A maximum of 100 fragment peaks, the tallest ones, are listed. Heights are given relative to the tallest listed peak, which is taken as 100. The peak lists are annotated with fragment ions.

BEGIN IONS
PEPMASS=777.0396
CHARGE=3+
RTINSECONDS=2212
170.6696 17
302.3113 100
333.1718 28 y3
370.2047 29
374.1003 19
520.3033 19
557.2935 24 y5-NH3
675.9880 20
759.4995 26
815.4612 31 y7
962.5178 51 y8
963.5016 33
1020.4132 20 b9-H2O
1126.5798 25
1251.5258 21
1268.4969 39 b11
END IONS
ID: AM[Oxidation]TTEHYSTTEVFLQQIADK (60%)

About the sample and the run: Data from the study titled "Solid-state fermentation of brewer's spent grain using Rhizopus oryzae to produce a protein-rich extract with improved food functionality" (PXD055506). Organisms in this study: Hordeum vulgare and Rhizopus arrhizus. Experimental condition: treatment: solid-state fermentation with Rhizopus oryzae; material: brewer's spent grain. Proteins were cut into peptides with trypsin. Fragment spectra were generated by HCD and measured on Q Exactive HF.